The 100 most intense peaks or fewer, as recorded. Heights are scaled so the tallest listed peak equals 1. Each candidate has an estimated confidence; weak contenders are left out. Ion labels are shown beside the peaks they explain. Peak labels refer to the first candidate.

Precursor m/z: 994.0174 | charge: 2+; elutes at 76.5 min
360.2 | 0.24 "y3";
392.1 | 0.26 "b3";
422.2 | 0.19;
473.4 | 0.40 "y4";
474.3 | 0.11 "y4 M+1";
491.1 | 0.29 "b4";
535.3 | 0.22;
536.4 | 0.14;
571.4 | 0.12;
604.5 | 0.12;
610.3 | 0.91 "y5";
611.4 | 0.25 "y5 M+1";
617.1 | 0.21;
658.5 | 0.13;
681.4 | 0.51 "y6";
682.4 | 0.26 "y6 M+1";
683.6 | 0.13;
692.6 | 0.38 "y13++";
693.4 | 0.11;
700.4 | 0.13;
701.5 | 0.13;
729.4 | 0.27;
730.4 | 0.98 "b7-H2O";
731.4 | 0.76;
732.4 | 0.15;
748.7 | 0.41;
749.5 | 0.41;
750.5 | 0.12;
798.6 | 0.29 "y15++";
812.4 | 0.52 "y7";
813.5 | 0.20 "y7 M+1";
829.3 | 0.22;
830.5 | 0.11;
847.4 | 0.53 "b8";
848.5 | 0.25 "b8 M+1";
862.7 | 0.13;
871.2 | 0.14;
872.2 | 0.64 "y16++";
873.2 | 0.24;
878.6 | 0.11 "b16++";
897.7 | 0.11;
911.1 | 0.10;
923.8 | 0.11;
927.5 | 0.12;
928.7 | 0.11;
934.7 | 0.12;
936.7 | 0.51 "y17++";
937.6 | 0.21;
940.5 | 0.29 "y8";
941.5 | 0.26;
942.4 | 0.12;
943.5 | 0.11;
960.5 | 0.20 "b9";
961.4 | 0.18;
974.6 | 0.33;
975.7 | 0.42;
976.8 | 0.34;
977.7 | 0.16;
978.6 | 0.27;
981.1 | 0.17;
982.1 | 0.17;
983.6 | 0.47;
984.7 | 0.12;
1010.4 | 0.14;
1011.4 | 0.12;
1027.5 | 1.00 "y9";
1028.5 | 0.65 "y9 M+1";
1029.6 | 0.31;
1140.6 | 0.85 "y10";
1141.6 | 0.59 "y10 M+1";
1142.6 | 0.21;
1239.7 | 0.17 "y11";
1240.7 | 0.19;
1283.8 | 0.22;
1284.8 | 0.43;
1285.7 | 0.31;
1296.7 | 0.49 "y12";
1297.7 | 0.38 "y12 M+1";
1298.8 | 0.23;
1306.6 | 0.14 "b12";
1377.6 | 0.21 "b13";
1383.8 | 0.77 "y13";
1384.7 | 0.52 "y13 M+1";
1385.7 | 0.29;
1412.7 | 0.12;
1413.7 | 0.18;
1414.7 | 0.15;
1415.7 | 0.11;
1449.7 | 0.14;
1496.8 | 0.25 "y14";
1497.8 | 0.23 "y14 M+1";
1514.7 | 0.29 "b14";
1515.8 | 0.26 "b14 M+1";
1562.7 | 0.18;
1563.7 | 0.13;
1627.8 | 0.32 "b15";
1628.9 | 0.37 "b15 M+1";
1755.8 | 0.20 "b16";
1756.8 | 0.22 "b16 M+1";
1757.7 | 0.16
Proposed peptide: DEFVISGVISQMAHIQGR (strong)
Modified residues: none
Chemical formula: C86H139N25O27S
Error: +10.5 ppm
Backbone bonds with an ion: 16 of 17
Precursor neutral mass: 1986.020 Da
Residues the ladder does not order: G17-R18

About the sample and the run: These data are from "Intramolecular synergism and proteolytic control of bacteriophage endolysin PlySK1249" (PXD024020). Species in the dataset: Streptococcus agalactiae FSL S3-026 and Streptococcus dysgalactiae subsp. equisimilis SK1249. The study examines how the multidomain architecture of the Streptococcus dysgalactiae phage endolysin PlySK1249 (amidase, LysM binding and CHAP endopeptidase domains) contributes to lysis and how host cell wall proteases cleave it. LC-MS/MS was used for three purposes: peptidoglycan digests from the full enzyme and truncated constructs, gel bands of proteolysed endolysin, and size-exclusion fractions of a cell wall protein extract, to identify the proteases. The enzyme used for digestion was trypsin. Expect fragment mass errors of up to 0.5 m/z.